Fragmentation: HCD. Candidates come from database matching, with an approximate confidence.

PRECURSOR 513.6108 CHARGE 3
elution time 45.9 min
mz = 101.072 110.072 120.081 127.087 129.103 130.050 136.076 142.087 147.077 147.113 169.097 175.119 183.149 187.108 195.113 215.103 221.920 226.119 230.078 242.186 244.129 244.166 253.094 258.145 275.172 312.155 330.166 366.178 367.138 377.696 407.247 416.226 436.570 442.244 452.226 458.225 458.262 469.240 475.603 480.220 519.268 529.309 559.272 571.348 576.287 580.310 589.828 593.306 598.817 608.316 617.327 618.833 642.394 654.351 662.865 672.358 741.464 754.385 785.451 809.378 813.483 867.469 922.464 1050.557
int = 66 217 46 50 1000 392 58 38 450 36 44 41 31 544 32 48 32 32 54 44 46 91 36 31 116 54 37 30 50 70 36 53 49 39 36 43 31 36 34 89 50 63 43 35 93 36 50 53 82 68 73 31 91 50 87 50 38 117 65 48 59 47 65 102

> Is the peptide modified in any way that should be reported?
No modification to report.

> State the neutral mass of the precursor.
Computed: 1537.811 Da. Method: (m/z − 1.00728) × 3.

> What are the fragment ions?
y1 +Q = 147.077, y2 +K = 275.172, y5 +DNL = 617.327, y6 +H = 754.385, y6++ = 377.696, y7 +L = 867.469, y10++ +DTI = 598.817, y11++ +K = 662.865, y11+++ = 442.244, b2 +DV = 215.103, b4 +KD = 458.225, b5 +T = 559.272, b6 +I = 672.358, b9++ +LHD = 519.268, b10++ +N = 576.287, y1-NH3 = 130.050, y2-NH3 = 258.145, b6-H2O = 654.351, a2 = 187.108, internal DN = 230.078, internal LK = 242.186, internal KD = 244.129, internal HD = 253.094, internal DTI-H2O = 312.155, internal DTI = 330.166, internal LHD = 366.178, internal HDN = 367.138, internal KDTI = 458.262, internal LHDN = 480.220, imm(Q) = 101.072, imm(H) = 110.072

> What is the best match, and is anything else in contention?
DVKDTILHDNLKQ
Confidence: 99%
Also possible: none